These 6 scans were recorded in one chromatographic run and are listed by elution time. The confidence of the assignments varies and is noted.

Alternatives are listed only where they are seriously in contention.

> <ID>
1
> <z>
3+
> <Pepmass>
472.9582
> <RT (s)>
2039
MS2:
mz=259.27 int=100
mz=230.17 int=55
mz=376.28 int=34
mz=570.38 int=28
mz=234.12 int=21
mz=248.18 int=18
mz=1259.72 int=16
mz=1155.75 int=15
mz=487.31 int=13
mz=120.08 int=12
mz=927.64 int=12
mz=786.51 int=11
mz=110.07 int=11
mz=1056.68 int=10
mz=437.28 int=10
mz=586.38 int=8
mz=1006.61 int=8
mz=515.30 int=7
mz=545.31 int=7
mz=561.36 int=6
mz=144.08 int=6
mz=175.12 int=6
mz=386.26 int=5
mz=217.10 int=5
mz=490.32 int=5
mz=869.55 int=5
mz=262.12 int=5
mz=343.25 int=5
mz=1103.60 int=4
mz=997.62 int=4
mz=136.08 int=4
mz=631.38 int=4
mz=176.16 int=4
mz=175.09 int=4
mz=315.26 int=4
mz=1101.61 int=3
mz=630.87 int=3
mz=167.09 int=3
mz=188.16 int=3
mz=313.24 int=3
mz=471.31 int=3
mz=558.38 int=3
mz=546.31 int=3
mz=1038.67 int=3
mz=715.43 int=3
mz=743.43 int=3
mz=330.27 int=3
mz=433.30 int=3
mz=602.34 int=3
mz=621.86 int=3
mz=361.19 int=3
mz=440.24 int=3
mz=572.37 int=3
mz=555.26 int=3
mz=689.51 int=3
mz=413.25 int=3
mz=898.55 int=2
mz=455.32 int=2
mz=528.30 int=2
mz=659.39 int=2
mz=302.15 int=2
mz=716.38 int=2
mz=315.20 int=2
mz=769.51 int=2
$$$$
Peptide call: NFVEK[TMT6plex]PPK[TMT6plex]
Confidence: firm
PTMs: a TMT 6/10/11-plex tag on K5 and a TMT 6/10/11-plex tag on K8 | Bonds covered: 5 of 7 | Taxon: Bacillus subtilis | Order not shown by the fragments: N1-F2
Ions assigned:
  120.08 imm. F
  230.17 cleaved tag
  234.12 a2
  262.12 b2
  361.19 b3
  376.28 y1
  455.32 y2-H2O
  570.38 y3
  586.38 int. VEK[TMT6plex]
  927.64 y4
  1038.67 y5-H2O
  1056.68 y5
  1155.75 y6

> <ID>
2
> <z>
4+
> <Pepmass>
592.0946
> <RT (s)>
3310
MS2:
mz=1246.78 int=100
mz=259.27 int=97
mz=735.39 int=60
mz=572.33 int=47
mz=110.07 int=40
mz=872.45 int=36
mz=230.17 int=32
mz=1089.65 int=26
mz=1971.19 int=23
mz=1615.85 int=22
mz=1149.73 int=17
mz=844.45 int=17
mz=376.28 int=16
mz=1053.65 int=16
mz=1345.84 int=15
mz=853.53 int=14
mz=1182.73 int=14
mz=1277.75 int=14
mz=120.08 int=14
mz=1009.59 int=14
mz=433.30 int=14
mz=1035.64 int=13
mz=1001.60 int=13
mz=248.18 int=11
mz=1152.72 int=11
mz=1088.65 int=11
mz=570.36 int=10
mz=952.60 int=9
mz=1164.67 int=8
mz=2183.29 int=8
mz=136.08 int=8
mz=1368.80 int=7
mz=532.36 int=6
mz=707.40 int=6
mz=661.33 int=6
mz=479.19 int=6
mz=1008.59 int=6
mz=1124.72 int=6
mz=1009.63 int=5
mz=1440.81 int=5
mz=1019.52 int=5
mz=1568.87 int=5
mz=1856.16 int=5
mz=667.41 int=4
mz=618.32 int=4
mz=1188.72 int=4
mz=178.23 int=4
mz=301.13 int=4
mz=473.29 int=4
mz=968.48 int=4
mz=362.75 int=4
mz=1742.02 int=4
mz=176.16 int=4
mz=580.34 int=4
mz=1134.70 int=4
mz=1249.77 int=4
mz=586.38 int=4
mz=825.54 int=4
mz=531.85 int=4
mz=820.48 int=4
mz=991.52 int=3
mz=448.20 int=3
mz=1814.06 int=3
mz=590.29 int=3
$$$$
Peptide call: [TMT6plex]-NIDYHFVPSTEVK[TMT6plex]K[TMT6plex] isolated at M+1
Confidence: firm
PTMs: a TMT 6/10/11-plex tag on the N-terminus, a TMT 6/10/11-plex tag on K13 and a TMT 6/10/11-plex tag on K14 | Bonds covered: 8 of 13 | Taxon: Bacillus subtilis | Order not shown by the fragments: N1-D3, T10-K13
Ions assigned:
  110.07 imm. H
  120.08 imm. F
  136.08 imm. Y
  230.17 cleaved tag
  301.13 int. YH
  376.28 y1
  448.20 int. YHF
  531.85 y5++
  572.33 b3
  586.38 int. EVK[TMT6plex]
  707.40 a4
  735.39 b4
  844.45 a5
  872.45 b5
  991.52 a6
  1019.52 b6
  1149.73 y6
  1246.78 y7
  1345.84 y8

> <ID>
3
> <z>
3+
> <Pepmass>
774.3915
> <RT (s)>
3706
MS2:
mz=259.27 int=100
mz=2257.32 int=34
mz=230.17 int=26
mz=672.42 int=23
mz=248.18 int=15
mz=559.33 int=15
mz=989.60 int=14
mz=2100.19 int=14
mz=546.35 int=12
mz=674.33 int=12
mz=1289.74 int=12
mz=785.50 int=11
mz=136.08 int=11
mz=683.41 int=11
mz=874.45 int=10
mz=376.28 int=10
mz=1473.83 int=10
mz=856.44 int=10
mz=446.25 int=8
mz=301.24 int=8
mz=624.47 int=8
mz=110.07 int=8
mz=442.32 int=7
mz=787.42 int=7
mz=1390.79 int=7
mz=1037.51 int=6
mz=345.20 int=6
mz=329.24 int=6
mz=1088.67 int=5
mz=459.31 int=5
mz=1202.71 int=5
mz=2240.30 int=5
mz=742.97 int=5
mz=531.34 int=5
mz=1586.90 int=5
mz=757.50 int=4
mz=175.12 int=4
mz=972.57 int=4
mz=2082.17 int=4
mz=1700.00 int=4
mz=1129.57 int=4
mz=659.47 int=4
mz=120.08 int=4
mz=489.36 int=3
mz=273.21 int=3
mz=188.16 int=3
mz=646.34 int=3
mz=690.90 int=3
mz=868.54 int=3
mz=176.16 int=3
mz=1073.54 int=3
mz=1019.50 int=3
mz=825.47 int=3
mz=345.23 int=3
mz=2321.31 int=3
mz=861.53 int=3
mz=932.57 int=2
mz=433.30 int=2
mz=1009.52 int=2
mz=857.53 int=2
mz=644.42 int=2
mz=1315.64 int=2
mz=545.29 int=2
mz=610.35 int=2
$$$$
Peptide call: [TMT6plex]-SNNEISYYNFLHSM[Oxidation]K[TMT6plex]
Confidence: good
PTMs: a TMT 6/10/11-plex tag on the N-terminus, oxidation on M14 and a TMT 6/10/11-plex tag on K15 | Bonds covered: 7 of 14 | Taxon: Bacillus subtilis | Order not shown by the fragments: S1-N3, Y8-H12, S13-M14
Ions assigned:
  110.07 imm. H
  120.08 imm. F
  136.08 imm. Y
  230.17 cleaved tag
  376.28 y1
  459.31 y2-CH4SO
  545.29 b3
  546.35 y3-CH4SO
  610.35 y3
  646.34 a4
  674.33 b4
  683.41 y4-CH4SO
  787.42 b5
  856.44 b6-H2O
  874.45 b6
  1009.52 a7
  1019.50 b7-H2O
  1037.51 b7

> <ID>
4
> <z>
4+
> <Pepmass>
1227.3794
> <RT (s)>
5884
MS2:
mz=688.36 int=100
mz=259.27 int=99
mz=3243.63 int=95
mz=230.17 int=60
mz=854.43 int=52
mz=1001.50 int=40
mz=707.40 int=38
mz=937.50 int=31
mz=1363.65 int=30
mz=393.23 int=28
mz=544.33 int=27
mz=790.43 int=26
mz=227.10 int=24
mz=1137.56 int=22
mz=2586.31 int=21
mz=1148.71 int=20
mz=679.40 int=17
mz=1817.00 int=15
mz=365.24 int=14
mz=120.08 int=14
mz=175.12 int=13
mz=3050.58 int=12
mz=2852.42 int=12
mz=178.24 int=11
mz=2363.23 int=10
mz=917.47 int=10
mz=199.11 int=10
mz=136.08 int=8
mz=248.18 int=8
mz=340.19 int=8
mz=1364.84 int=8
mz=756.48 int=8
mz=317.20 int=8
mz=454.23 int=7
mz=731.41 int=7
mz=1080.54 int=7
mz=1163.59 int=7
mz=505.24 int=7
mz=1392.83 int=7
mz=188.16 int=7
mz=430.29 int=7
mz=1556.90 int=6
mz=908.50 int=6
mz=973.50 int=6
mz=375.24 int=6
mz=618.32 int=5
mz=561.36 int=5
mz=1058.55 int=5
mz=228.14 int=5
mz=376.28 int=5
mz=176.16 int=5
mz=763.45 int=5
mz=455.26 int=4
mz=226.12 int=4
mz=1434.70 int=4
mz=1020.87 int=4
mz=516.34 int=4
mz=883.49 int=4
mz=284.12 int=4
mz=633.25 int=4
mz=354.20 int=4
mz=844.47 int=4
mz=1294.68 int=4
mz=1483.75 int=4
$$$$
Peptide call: [TMT6plex]-SINYM[Oxidation]FPELNITAN[Deamidated]DIESSWAGLRPLIHEEGK[TMT6plex]DPSEISR isolated at M+2
Confidence: speculative
Other candidates: [TMT6plex]-SINYM[Oxidation]FPELNITANDIESSWAGLRPLIHEEGK[TMT6plex]DPSEISR isolated at M+3, speculative; [TMT6plex]-SINYM[Oxidation]FPELN[Deamidated]ITANDIESSWAGLRPLIHEEGK[TMT6plex]DPSEISR isolated at M+2, speculative
Taxon: Bacillus subtilis
Ions assigned for the first candidate:
  120.08 imm. F
  136.08 imm. Y
  175.12 y1
  230.17 cleaved tag
  317.20 b1
  340.19 int. PEL
  375.24 y3
  430.29 b2
  454.23 int. PELN
  516.34 a3
  544.33 b3
  679.40 a4
  688.36 y6
  707.40 b4
  790.43 b5-CH4SO
  854.43 b5
  937.50 b6-CH4SO
  973.50 a6
  1001.50 b6
  1080.54 b7-H2O
  3050.58 y25

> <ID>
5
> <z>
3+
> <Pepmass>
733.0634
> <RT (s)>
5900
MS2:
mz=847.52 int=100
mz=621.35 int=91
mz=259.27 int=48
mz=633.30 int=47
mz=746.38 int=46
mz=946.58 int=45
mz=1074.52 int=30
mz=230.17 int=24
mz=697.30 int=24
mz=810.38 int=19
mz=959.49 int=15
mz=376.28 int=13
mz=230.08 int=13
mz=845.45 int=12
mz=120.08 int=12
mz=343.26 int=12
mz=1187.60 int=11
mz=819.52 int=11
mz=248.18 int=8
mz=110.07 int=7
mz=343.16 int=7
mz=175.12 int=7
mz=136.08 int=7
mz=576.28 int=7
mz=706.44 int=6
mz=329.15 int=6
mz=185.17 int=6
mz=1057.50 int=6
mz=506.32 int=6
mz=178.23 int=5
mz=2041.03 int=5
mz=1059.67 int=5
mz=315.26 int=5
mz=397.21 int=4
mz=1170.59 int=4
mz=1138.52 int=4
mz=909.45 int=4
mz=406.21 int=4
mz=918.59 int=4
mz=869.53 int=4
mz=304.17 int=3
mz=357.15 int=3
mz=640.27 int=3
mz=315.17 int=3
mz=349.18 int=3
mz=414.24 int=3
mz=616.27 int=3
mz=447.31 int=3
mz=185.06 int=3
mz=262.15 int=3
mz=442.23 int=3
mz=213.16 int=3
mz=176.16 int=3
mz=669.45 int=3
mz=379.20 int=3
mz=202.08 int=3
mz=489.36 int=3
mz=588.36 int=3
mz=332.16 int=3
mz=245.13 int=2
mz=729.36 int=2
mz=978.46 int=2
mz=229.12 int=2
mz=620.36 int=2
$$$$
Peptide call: [TMT6plex]-IYDLIVLNN[Deamidated]VLGGSM[Oxidation]SSR
Confidence: tentative
Other candidates: [TMT6plex]-IYDLIVLN[Deamidated]NVLGGSM[Oxidation]SSR, tentative
Taxon: Bacillus subtilis
Ions assigned for the first candidate:
  136.08 imm. Y
  175.12 y1
  185.17 int. IV-CO
  202.08 int. GGS
  213.16 int. IV
  229.12 int. DL
  230.08 int. NN[Deamidated]
  230.17 cleaved tag
  245.13 y2-NH3
  262.15 y2
  315.17 int. LGGS
  315.26 a1
  329.15 int. NN[Deamidated]V
  332.16 y3-NH3
  343.16 int. LNN[Deamidated]
  343.26 b1
  349.18 y3
  442.23 int. VLNN[Deamidated]
  506.32 b2
  576.28 y6-CH4SO
  621.35 b3
  633.30 y7-CH4SO
  640.27 y6
  697.30 y7
  746.38 y8-CH4SO
  810.38 y8
  819.52 a5
  845.45 y9-CH4SO
  847.52 b5
  909.45 y9
  918.59 a6
  946.58 b6
  1059.67 b7
  1074.52 y11-CH4SO
  1138.52 y11
  1187.60 y12-CH4SO

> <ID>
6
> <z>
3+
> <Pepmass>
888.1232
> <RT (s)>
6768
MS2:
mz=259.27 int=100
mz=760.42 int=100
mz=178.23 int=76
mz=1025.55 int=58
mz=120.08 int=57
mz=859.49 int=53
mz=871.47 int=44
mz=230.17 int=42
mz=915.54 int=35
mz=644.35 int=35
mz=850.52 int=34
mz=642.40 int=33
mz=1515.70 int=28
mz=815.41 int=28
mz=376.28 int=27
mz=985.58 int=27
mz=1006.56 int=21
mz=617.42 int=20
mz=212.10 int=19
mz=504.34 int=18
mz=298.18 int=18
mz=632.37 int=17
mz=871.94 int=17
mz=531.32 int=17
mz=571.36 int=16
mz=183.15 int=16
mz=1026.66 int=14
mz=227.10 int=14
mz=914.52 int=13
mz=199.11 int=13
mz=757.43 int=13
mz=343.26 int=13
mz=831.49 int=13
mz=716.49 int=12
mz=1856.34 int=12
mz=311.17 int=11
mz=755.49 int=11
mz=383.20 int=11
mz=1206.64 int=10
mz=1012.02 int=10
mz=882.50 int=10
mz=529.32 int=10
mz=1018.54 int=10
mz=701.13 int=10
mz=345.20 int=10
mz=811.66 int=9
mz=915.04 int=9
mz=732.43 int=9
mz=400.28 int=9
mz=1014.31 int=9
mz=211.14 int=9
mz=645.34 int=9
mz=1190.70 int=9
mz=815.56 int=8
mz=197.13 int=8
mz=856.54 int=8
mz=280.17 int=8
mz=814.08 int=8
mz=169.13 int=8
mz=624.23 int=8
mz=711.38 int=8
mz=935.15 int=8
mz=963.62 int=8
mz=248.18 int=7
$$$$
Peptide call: [TMT6plex]-DLADLNFFDAGDIPLPFGNPQR isolated at M+1
Confidence: good
PTMs: a TMT 6/10/11-plex tag on the N-terminus | Bonds covered: 8 of 21 | Taxon: Bacillus subtilis | Order not shown by the fragments: L2-A3, F8-I13, P14-L15, P16-R22
Ions assigned:
  120.08 imm. F
  230.17 cleaved tag
  345.20 b1
  383.20 y3-NH3
  529.32 b3
  644.35 b4
  757.43 b5
  815.41 y7
  871.47 b6
  1018.54 b7
  1025.55 y9

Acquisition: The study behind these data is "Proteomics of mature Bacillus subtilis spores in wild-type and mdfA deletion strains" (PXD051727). The sample comes from Bacillus subtilis PY79. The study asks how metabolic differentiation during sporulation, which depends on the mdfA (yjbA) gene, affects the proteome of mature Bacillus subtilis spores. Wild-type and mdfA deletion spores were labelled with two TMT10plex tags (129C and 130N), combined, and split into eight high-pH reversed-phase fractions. Recorded for this sample: strain: PY79; material: mature spores; extract: high pH reversed-phase peptide fraction; fraction: 5. Digested with trypsin. Data acquired on Orbitrap Fusion.